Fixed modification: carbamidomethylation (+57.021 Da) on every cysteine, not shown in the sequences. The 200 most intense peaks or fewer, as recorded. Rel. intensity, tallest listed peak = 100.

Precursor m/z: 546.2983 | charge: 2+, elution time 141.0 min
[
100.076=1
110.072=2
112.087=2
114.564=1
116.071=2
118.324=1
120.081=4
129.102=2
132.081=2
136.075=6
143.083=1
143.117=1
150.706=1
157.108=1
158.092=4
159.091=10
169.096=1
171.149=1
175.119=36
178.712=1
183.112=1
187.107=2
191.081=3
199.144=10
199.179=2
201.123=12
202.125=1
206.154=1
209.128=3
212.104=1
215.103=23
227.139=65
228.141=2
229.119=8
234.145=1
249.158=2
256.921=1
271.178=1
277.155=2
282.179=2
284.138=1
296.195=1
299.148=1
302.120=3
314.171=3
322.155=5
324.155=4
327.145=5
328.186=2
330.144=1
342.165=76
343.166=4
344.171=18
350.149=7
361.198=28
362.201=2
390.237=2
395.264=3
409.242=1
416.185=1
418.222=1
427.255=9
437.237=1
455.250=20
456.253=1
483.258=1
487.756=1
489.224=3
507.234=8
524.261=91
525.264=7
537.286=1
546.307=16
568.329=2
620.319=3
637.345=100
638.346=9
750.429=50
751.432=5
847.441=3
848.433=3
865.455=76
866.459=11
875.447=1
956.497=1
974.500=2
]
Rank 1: [+27.9949]-VVDLLYWR
Match confidence: 0.75
Competing matches: another sequence or form, 0.25
Neutral mass: 1090.582 Da
Annotated peaks: 100.076 = a1 | 112.087 = immonium R-NH3 | 136.075 = immonium Y | 157.108 = y1-H2O | 158.092 = y1-NH3 | 159.091 = immonium W | 175.119 = y1 | 187.107 = int VD-CO | 199.144 = a2 | 201.123 = int DL-CO | 202.125 = int DL-CO isotope | 209.128 = b2-H2O | 215.103 = int VD | 227.139 = b2 | 228.141 = b2 isotope | 229.119 = int DL | 249.158 = int LY-CO | 277.155 = int LY | 314.171 = a3 | 322.155 = int YW-CO | 324.155 = b3-H2O | 328.186 = int VDL | 342.165 = b3 | 343.166 = b3 isotope | 344.171 = y2-NH3 | 350.149 = int YW | 361.198 = y2 | 362.201 = y2 isotope | 390.237 = int LLY | 427.255 = a4 | 437.237 = b4-H2O | 455.250 = b4 | 456.253 = b4 isotope | 507.234 = y3-NH3 | 524.261 = y3 | 525.264 = y3 isotope | 537.286 = p-H2O++ | 568.329 = b5 | 620.319 = y4-NH3 | 637.345 = y4 | 638.346 = y4 isotope | 750.429 = y5 | 751.432 = y5 isotope | 847.441 = y6-H2O | 848.433 = y6-NH3 | 865.455 = y6 | 866.459 = y6 isotope

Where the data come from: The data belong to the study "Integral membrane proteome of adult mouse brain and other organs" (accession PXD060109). The sample derives from Mus musculus. Digest: trypsin.